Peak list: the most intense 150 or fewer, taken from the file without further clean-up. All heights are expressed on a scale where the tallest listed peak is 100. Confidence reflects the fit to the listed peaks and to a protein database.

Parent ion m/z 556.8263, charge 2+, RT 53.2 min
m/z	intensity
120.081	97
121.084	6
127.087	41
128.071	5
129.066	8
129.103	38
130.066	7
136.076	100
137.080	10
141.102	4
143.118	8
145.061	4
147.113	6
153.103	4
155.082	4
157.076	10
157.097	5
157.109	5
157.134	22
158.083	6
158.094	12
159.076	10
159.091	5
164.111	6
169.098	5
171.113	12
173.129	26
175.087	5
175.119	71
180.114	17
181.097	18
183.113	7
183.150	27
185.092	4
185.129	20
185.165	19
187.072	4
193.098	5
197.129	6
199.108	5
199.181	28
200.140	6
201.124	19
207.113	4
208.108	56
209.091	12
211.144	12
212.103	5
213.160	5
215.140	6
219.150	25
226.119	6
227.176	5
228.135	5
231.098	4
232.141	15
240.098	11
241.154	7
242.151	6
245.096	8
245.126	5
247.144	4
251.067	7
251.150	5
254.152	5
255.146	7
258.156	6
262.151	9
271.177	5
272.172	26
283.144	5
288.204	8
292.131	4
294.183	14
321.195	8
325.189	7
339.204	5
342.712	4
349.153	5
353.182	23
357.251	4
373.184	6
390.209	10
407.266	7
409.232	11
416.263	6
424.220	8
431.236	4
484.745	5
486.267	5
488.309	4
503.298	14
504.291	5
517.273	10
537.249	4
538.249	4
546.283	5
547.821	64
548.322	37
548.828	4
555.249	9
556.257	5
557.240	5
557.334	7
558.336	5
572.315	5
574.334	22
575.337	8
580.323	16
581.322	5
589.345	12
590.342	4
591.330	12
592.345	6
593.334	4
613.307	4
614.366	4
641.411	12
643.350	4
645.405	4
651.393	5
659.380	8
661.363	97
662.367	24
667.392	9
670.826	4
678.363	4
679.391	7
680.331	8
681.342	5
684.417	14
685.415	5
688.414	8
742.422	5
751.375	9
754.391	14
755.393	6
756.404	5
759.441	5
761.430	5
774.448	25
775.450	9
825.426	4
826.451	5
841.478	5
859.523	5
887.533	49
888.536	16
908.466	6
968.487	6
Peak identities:
y1-H2O: 157.109
y1-NH3: 158.094
y1: 175.119
b2-H2O: 208.108
b2-NH3: 209.091
b2: 226.119
y2-NH3: 245.126
y2: 262.151
b3-H2O: 321.195
b3: 339.204
y3-NH3: 373.184
y3: 390.209
y4-NH3: 486.267
y4: 503.298
prec-H2O++: 547.821
prec-H2O++ isotope: 548.322
prec-H2O++ 2nd isotope: 548.828
y5: 574.334
y5 isotope: 575.337
b6-H2O: 592.345
b6-NH3: 593.334
y6-H2O: 643.350
y6: 661.363
y6 isotope: 662.367
y7: 774.448
y7 isotope: 775.450
y8: 887.533
y8 isotope: 888.536
Ranked matches: {"QPLISALQSR": "very high"}
Modifications: none
Chemical formula: C48H85N15O15
Calculated monoisotopic mass: 1111.6350 Da
Explained intensity: 32%
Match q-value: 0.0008
Protein's organism: Salpingoeca rosetta
Neutral mass: 1111.638 Da
Order not fixed by the main ion series: Q1-P2

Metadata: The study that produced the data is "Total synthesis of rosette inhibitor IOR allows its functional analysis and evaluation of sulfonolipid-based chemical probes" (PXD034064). Digestion was done with trypsin.